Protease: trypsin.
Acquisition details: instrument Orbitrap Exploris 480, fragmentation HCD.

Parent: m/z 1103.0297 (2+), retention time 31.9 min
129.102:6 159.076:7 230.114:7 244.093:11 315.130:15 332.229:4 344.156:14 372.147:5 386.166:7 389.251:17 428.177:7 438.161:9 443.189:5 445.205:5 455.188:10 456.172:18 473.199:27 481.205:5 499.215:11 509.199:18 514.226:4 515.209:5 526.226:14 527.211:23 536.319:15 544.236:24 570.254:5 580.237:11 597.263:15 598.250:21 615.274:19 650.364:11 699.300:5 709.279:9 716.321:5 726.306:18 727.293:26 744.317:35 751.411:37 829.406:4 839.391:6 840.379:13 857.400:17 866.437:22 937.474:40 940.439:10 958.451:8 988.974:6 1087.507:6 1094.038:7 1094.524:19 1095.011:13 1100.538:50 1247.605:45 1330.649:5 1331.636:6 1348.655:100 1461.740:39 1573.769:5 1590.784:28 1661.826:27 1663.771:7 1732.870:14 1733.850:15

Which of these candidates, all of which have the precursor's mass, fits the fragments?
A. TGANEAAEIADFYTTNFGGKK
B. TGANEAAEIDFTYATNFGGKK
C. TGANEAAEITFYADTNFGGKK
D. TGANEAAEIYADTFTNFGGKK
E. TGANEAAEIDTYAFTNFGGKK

C, that is, TGANEAAEITFYADTNFGGKK. Looking at matched b and y ions, we get 18 for A, 18 for B, 23 for C, 18 for D and 18 for E.

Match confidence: 99%
Explained peaks:
332.23 y3 +GKK
389.25 y4 +G
536.32 y5 +F
650.36 y6 +N
751.41 y7 +T
866.44 y8 +D
937.47 y9 +A
1100.54 y10 +Y
1247.61 y11 +F
1348.66 y12 +T
1461.74 y13 +I
1590.78 y14 +E
1661.83 y15 +A
1732.87 y16 +A
159.08 b2 +TG
230.11 b3 +A
344.16 b4 +N
473.20 b5 +E
544.24 b6 +A
615.27 b7 +A
744.32 b8 +E
857.40 b9 +I
958.45 b10 +T
129.10 y1-H2O
1330.65 y12-H2O
1331.64 y12-NH3
455.19 b5-H2O
456.17 b5-NH3
526.23 b6-H2O
527.21 b6-NH3
597.26 b7-H2O
598.25 b7-NH3
726.31 b8-H2O
727.29 b8-NH3
839.39 b9-H2O
840.38 b9-NH3
940.44 b10-H2O
1087.51 b11-H2O
445.21 a5
716.32 a8
829.41 a9
1094.52 parent-NH3(2+)
244.09 internal NE
315.13 internal ANE
386.17 internal ANEA